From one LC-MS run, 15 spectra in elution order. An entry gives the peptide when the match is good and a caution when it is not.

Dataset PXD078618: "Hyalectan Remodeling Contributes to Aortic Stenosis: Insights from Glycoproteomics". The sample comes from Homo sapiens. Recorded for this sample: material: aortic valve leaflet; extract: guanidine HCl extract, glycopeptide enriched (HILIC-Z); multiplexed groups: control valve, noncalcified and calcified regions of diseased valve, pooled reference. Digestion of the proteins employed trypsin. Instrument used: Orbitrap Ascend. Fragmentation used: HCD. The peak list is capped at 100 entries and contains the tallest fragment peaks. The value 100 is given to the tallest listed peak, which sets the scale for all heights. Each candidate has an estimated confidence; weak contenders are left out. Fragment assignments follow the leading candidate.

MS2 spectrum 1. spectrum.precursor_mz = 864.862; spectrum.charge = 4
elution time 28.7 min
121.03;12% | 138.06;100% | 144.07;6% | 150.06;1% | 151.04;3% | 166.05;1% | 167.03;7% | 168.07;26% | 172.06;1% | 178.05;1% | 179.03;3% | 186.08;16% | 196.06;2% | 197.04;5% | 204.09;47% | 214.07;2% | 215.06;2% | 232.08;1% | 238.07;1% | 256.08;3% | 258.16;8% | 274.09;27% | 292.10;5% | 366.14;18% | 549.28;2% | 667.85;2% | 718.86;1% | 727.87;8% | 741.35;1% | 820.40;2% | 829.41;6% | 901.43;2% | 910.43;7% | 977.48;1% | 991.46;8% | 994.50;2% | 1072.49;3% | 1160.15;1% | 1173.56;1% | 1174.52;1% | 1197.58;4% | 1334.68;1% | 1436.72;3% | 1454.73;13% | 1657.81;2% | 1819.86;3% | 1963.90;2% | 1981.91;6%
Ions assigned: -
Peptide: unidentified

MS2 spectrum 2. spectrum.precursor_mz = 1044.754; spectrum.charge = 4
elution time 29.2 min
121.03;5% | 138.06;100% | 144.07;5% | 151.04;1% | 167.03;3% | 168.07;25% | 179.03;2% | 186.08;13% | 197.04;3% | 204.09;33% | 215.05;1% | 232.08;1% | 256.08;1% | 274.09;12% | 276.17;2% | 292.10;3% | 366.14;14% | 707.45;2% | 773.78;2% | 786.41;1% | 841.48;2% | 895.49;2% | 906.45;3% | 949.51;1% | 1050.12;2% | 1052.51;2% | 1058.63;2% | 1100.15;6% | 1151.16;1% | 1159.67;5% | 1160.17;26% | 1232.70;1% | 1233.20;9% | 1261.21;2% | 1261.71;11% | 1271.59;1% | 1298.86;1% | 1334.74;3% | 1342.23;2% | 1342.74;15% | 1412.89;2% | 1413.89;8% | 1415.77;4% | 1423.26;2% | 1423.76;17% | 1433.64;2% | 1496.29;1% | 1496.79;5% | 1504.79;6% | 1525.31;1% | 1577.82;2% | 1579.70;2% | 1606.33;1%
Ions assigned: {"ox HexNAc fragment": 138.06, "ox HexNAc": 204.09, "Y1 2+": 1160.17, "ox HexNAc-2H2O": 168.07, "Y4 2+": 1423.76, "Y3 2+": 1342.74, "ox HexHexNAc": 366.14, "ox HexNAc-H2O": 186.08, "ox NeuAc-H2O": 274.09, "Y2 2+": 1261.71, "Y1+Fuc 2+": 1233.20, "b4": 1413.89, "Y5 2+": 1504.79, "ox HexNAc fragment": 144.07, "ox NeuAc": 292.10, "Y2+Fuc 2+": 1334.74, "b4 2+": 707.45, "Y3 3+": 895.49, "Y0 2+": 1058.63, "Y2 3+": 841.48, "Y1 3+": 773.78, "y2": 276.17, "b3": 1298.86, "Y4 3+": 949.51}
Peptide: (tmtpro)-K(tmtpro)K(tmtpro)EDALN(HexNAc4Hex5Fuc1NeuAc1)ETR
Certainty: 0.90
Other possibilities: none found
PTMs: a TMTpro tag on the N-terminus, a TMTpro tag on K1, a TMTpro tag on K2 and an N-glycan of composition HexNAc4Hex5Fuc1NeuAc1 on N7
Explained intensity: 83%
Taxon: Homo sapiens

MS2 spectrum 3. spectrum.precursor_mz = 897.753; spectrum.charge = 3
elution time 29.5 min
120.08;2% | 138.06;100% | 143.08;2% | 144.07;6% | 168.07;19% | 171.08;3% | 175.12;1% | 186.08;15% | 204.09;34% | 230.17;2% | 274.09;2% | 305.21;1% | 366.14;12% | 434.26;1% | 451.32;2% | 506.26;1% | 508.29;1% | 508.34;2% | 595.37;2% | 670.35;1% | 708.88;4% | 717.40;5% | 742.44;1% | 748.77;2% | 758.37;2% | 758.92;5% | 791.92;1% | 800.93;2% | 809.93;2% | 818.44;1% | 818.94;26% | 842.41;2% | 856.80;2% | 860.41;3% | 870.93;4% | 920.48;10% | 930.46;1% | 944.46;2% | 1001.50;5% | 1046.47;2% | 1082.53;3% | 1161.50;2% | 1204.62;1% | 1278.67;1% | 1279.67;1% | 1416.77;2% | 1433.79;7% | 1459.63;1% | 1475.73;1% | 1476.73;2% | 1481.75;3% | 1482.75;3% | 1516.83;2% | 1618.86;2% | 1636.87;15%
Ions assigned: {"ox HexNAc fragment": 138.06, "ox HexNAc": 204.09, "Y1 2+": 818.94, "ox HexNAc-2H2O": 168.07, "Y1": 1636.87, "ox HexNAc-H2O": 186.08, "ox HexHexNAc": 366.14, "Y2 2+": 920.48, "Y0": 1433.79, "ox HexNAc fragment": 144.07, "Y3 2+": 1001.50, "Y0 2+": 717.40, "Y4 2+": 1082.53, "y2": 508.34, "y1": 451.32, "F immonium": 120.08, "y3": 595.37, "b1": 434.26, "whole tag": 305.21, "y4": 742.44}
Peptide: (tmtpro)-EN(HexNAc3Hex4)GSFSGK(tmtpro)
Certainty: 0.90
Other possibilities: none found
PTMs: a TMTpro tag on the N-terminus, an N-glycan of composition HexNAc3Hex4 on N2 and a TMTpro tag on K8
Explained intensity: 80%
Taxon: Homo sapiens

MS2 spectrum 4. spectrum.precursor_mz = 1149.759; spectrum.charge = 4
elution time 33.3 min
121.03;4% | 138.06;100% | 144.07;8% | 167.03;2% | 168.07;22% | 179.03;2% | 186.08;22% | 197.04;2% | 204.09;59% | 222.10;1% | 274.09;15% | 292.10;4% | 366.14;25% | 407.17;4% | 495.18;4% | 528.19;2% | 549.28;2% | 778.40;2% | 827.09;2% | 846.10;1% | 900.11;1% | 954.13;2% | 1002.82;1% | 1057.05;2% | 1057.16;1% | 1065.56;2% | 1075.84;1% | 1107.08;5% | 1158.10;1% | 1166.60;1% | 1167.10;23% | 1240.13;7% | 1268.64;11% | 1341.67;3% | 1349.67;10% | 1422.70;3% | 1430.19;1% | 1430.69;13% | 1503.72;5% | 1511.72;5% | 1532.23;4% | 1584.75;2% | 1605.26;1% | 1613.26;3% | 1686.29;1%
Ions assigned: -
Peptide: unknown

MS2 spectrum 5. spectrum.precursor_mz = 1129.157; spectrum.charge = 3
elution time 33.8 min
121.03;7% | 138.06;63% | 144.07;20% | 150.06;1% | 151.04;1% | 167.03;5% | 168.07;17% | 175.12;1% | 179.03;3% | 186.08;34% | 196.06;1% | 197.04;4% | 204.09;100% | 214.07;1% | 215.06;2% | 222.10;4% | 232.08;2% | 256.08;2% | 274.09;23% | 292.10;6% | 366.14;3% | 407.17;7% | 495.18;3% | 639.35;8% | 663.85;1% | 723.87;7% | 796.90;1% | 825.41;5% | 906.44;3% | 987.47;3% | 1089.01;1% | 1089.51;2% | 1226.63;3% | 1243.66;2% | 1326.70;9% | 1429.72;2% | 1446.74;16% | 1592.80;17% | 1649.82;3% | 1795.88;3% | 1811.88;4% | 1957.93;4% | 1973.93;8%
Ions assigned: {"ox HexNAc": 204.09, "ox HexNAc fragment": 138.06, "ox HexNAc-H2O": 186.08, "ox NeuAc-H2O": 274.09, "ox HexNAc fragment": 144.07, "Y1+Fuc": 1592.80, "ox HexNAc-2H2O": 168.07, "Y1": 1446.74, "y5": 639.35, "Y4": 1973.93, "Y1 2+": 723.87, "ox NeuAc": 292.10, "Y2 2+": 825.41, "Y3": 1811.88, "Y3 2+": 906.44, "Y2": 1649.82, "Y2+Fuc": 1795.88, "Y4 2+": 987.47, "ox HexHexNAc": 366.14, "Y0": 1243.66, "y1": 175.12, "Y1+Fuc 2+": 796.90}
Peptide: (tmtpro)-AN(HexNAc6Hex3Fuc1NeuAc1)DTSYIR
Certainty: 0.90
Other possibilities: none found
PTMs: a TMTpro tag on the N-terminus and an N-glycan of composition HexNAc6Hex3Fuc1NeuAc1 on N2
Explained intensity: 84%
Taxon: Homo sapiens

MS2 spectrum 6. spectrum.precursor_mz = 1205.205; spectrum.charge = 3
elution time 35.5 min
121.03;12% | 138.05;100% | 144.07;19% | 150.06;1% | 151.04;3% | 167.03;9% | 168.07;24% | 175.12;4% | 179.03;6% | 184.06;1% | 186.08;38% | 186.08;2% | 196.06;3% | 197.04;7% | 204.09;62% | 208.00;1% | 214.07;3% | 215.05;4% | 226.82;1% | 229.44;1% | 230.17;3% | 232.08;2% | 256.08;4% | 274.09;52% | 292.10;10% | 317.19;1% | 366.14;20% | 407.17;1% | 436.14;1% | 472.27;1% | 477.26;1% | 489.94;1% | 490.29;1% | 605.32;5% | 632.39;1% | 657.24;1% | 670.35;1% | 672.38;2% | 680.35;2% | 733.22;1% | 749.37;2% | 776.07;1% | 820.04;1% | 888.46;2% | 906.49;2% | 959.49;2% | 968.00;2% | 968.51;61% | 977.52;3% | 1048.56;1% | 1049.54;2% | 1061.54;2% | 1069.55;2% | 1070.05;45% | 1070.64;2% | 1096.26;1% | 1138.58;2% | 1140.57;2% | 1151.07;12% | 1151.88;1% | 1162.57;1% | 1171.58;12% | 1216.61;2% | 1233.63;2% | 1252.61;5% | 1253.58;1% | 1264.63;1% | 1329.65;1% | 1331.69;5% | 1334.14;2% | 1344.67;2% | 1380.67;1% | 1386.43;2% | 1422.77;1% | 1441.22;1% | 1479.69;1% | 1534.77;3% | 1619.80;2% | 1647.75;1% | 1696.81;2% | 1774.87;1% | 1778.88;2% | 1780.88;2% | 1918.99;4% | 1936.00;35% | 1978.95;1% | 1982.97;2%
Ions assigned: {"ox HexNAc fragment": 138.05, "ox HexNAc": 204.09, "Y0 2+": 968.51, "ox NeuAc-H2O": 274.09, "Y1 2+": 1070.05, "ox HexNAc-H2O": 186.08, "Y0": 1936.00, "ox HexNAc-2H2O": 168.07, "ox HexHexNAc": 366.14, "ox HexNAc fragment": 144.07, "ox NeuAc": 292.10, "b3": 605.32, "y13": 1331.69, "y1": 175.12, "b7": 977.52, "b6": 906.49, "y9": 959.49, "y8": 888.46, "y6": 672.38, "b13": 1619.80, "b8": 1048.56, "y3": 317.19, "b10": 1264.63, "b2": 490.29, "ox HexHexNAcNeuAc": 657.24}
Peptide: (tmtpro)-GQDSTIAASEQQVAAR with O-linked sugar of composition HexNAc3Hex3NeuAc2 (+1677.587 Da) (unlocalised)
Certainty: 0.90
Other possibilities: none found

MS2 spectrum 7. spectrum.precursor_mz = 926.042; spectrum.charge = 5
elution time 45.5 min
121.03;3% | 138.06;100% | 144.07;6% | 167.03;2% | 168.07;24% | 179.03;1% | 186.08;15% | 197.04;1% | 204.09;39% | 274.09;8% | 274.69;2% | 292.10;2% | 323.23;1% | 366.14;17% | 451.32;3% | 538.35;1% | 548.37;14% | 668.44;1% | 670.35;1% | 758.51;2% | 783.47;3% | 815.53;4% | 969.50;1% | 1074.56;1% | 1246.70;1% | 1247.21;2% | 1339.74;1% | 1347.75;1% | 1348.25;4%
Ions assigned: {"ox HexNAc fragment": 138.06, "ox HexNAc": 204.09, "ox HexNAc-2H2O": 168.07, "ox HexHexNAc": 366.14, "ox HexNAc-H2O": 186.08, "y2": 548.37, "ox HexNAc fragment": 144.07, "y5": 815.53, "y1": 451.32, "y2 2+": 274.69, "y4": 758.51, "Y4 3+": 1074.56, "Y1 2+": 1347.75, "b3": 668.44}
Peptide: (tmtpro)-LHINHNNLTESVGPLPK(tmtpro) with an N-glycan of about 2134 Da, composition not settled, taking the precursor as the M+1 isotope peak
Certainty: 0.90
Other possibilities: none found

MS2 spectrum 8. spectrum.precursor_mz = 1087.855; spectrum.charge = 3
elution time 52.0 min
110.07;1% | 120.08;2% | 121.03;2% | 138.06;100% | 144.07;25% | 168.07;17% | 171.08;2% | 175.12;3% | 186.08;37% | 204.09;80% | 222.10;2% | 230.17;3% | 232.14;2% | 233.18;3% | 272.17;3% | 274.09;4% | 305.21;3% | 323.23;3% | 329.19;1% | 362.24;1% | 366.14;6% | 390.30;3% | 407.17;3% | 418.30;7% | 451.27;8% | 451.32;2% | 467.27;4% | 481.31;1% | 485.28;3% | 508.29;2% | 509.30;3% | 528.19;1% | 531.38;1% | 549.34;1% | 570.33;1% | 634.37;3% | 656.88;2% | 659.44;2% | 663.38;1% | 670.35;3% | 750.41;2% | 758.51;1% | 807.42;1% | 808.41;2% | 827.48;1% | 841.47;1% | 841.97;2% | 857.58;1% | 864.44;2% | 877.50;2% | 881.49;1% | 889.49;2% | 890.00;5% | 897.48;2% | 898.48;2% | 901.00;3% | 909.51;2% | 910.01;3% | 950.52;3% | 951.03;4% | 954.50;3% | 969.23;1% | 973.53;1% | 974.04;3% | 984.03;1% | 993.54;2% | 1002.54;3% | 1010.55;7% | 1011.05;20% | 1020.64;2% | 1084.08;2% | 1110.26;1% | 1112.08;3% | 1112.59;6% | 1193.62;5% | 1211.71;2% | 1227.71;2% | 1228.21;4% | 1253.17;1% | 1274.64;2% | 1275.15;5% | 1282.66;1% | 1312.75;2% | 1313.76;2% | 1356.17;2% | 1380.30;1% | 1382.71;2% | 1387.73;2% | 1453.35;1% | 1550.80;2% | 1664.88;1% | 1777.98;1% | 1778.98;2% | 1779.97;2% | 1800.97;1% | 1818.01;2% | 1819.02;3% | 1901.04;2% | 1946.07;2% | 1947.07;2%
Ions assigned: {"ox HexNAc fragment": 138.06, "ox HexNAc": 204.09, "ox HexNAc-H2O": 186.08, "ox HexNAc fragment": 144.07, "ox HexNAc-2H2O": 168.07, "b1": 418.30, "Y1 2+": 1010.55, "ox HexHexNAc": 366.14, "Y2 2+ isotope": 1112.59, "b3": 634.37, "whole tag": 305.21, "y2": 272.17, "a1": 390.30, "Y2 2+": 1112.08, "y1": 175.12, "y8": 827.48, "ox Hex2HexNAc": 528.19, "y5": 570.33}
Peptide: (tmtpro)-ITDIENGSLANIPR, glycosylated (about 1445 Da of glycan, composition uncertain)
Certainty: 0.90
Other possibilities: none found

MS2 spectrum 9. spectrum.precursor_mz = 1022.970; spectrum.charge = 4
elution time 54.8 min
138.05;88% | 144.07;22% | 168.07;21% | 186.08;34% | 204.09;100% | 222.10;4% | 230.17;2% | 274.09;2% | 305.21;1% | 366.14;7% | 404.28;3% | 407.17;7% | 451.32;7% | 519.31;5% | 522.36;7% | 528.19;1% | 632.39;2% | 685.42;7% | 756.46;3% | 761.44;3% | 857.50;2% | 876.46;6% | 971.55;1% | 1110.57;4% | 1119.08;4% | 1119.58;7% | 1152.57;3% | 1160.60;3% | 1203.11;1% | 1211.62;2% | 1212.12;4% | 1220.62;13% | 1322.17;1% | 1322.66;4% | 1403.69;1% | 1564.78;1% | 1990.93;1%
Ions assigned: {"ox HexNAc": 204.09, "ox HexNAc fragment": 138.05, "ox HexNAc-H2O": 186.08, "ox HexNAc fragment": 144.07, "ox HexNAc-2H2O": 168.07, "Y1 2+": 1220.62, "Y0 2+ isotope": 1119.58, "y2": 522.36, "ox HexHexNAc": 366.14, "y1": 451.32, "y3": 685.42, "b5": 876.46, "b2": 519.31, "Y0 2+": 1119.08, "Y2 2+ isotope": 1322.66, "y4": 756.46, "b7": 1152.57, "b1": 404.28, "b4": 761.44, "y5": 857.50, "b3": 632.39, "Y2 2+": 1322.17, "ox Hex2HexNAc": 528.19, "y6": 971.55, "whole tag": 305.21}
Peptide: (tmtpro)-VDLEDFENNTAYAK(tmtpro) carrying about 1851 Da of N-glycan of unsettled composition, taking the precursor as the M+1 isotope peak
Certainty: 0.90
Other possibilities: none found

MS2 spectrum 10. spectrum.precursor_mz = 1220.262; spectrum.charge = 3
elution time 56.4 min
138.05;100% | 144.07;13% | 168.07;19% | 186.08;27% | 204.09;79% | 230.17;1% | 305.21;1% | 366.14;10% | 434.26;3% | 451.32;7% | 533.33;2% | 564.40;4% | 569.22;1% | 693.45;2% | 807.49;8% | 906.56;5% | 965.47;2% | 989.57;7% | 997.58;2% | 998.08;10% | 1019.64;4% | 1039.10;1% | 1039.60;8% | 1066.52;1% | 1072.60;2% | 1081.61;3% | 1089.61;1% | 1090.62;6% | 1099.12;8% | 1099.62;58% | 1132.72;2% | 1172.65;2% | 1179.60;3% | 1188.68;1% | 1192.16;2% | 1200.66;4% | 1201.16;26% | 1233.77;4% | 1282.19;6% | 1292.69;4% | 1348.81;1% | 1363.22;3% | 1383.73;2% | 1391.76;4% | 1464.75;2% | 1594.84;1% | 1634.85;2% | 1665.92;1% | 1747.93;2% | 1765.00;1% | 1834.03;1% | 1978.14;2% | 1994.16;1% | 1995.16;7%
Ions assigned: {"ox HexNAc fragment": 138.05, "ox HexNAc": 204.09, "Y1 2+": 1099.62, "ox HexNAc-H2O": 186.08, "Y2 2+": 1201.16, "ox HexNAc-2H2O": 168.07, "ox HexNAc fragment": 144.07, "Y0 2+": 998.08, "ox HexHexNAc": 366.14, "y4": 807.49, "Y0": 1995.16, "y1": 451.32, "Y3 2+": 1282.19, "y5": 906.56, "y8": 1233.77, "y2": 564.40, "y6": 1019.64, "Y4 2+": 1363.22, "b1": 434.26, "y3": 693.45, "b2": 533.33, "y7": 1132.72, "b8": 1188.68, "whole tag": 305.21, "b7": 1089.61, "y9": 1348.81}
Peptide: (tmtpro)-EVNDTLLVNELK(tmtpro) plus an N-glycan near 1664 Da; its composition is open
Certainty: 0.90
Other possibilities: none found

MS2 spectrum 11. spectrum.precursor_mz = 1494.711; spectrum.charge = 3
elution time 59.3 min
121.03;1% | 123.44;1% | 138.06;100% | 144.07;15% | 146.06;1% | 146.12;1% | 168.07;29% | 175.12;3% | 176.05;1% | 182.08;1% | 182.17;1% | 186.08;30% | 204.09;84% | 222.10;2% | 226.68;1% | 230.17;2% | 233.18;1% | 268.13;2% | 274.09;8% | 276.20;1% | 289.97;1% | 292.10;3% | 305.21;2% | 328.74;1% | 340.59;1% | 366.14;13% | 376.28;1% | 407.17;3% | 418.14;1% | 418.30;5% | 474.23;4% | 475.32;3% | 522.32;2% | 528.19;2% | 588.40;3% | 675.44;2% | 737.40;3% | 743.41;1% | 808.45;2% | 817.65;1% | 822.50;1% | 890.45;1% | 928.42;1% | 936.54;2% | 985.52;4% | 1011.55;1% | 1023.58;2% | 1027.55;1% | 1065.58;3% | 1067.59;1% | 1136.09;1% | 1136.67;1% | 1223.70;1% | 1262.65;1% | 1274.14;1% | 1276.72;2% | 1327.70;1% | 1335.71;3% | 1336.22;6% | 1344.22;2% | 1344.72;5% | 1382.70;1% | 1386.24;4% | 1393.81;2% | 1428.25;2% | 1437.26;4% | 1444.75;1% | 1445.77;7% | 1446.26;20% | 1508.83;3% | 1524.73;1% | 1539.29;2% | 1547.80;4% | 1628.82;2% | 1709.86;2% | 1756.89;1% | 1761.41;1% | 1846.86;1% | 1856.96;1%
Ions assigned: {"ox HexNAc fragment": 138.06, "ox HexNAc": 204.09, "ox HexNAc-H2O": 186.08, "ox HexNAc-2H2O": 168.07, "Y1 2+ isotope": 1446.26, "ox HexNAc fragment": 144.07, "ox HexHexNAc": 366.14, "ox NeuAc-H2O": 274.09, "Y1 2+": 1445.77, "Y0 2+ isotope": 1344.72, "b1": 418.30, "y1": 175.12, "ox NeuAc": 292.10, "b2": 475.32, "y10": 1065.58, "b12": 1508.83, "y6": 737.40, "b3": 588.40, "b11": 1393.81, "y4": 522.32, "b10-H2O": 1276.72, "whole tag": 305.21, "Y0 2+": 1344.22, "y7": 808.45, "b6": 936.54, "b7": 1023.58, "b4": 675.44, "ox Hex2HexNAc": 528.19, "b9": 1223.70, "b8": 1136.67, "b5": 822.50}
Peptide: (tmtpro)-LGLSFNSISAVDN(HexNAc5Hex3NeuAc1)GSLANTPHLR picked at isotope +2
Certainty: 0.90
Other possibilities: none found
PTMs: a TMTpro tag on the N-terminus and an N-glycan of composition HexNAc5Hex3NeuAc1 on N13
Explained intensity: 81%
Taxon: Homo sapiens

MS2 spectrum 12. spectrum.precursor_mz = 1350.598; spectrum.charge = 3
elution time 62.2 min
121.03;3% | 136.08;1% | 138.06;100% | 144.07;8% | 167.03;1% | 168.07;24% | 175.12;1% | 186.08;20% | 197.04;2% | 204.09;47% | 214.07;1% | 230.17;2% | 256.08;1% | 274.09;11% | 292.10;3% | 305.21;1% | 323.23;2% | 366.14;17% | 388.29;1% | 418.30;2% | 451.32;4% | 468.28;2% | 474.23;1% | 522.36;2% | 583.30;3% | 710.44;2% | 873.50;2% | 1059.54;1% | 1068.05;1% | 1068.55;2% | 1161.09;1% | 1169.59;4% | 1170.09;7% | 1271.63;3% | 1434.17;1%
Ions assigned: {"ox HexNAc fragment": 138.06, "ox HexNAc": 204.09, "ox HexNAc-2H2O": 168.07, "ox HexNAc-H2O": 186.08, "ox HexHexNAc": 366.14, "ox NeuAc-H2O": 274.09, "ox HexNAc fragment": 144.07, "Y1 2+ isotope": 1170.09, "y1": 451.32, "Y1 2+": 1169.59, "b2": 583.30, "ox NeuAc": 292.10, "y4": 710.44, "y5": 873.50, "b1": 468.28, "Y0 2+ isotope": 1068.55, "y2": 522.36, "whole tag": 305.21, "Y immonium": 136.08, "Y0 2+": 1068.05}
Peptide: (tmtpro)-YDFN(HexNAc4Hex5NeuAc1)SSMLYSTAK(tmtpro) picked at isotope +1
Certainty: 0.90
Other possibilities: none found
PTMs: a TMTpro tag on the N-terminus, an N-glycan of composition HexNAc4Hex5NeuAc1 on N4 and a TMTpro tag on K13
Explained intensity: 91%
Taxon: Homo sapiens

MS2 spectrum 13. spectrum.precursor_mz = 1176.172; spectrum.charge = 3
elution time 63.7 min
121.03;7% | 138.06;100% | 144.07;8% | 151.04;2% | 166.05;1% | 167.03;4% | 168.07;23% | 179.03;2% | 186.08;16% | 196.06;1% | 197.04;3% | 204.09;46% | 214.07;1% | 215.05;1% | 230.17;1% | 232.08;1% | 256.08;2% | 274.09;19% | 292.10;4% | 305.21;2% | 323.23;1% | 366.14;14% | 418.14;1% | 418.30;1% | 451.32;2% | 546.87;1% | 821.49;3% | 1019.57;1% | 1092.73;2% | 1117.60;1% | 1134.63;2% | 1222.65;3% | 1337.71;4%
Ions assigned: -
Peptide: unknown

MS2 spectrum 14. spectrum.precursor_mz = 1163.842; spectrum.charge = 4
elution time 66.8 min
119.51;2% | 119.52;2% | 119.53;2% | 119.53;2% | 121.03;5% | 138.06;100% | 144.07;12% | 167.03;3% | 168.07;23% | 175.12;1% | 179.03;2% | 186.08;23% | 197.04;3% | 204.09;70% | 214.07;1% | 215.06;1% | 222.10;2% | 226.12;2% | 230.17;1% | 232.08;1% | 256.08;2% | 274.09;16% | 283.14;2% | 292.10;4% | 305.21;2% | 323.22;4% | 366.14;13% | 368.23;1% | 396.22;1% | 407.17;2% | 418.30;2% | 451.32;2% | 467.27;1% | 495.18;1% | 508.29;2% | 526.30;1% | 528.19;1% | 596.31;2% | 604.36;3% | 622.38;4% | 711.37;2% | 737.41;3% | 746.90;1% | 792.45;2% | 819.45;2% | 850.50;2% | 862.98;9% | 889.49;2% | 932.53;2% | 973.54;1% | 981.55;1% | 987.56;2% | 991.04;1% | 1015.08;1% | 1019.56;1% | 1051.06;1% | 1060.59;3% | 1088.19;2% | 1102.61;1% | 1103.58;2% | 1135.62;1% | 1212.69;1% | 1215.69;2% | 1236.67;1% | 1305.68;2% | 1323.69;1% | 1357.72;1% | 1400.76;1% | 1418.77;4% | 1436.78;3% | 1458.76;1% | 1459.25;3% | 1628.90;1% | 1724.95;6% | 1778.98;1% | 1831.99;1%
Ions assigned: -
Peptide: unidentified

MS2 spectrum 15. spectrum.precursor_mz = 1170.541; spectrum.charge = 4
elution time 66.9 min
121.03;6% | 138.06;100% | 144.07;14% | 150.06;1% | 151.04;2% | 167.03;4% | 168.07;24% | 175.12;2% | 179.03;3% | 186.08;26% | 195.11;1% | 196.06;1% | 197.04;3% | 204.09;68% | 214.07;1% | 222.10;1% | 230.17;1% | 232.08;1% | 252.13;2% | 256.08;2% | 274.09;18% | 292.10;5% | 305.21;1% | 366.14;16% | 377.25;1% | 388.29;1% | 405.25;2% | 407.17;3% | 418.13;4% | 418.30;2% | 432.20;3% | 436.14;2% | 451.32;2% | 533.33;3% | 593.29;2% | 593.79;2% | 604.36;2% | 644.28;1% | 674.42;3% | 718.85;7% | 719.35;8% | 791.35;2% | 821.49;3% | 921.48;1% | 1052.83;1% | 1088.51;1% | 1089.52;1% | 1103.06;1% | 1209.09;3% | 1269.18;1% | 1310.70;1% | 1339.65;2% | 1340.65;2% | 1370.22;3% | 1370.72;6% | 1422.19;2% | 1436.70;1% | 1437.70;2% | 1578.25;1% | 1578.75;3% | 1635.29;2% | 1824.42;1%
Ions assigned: -
Peptide: no peptide assigned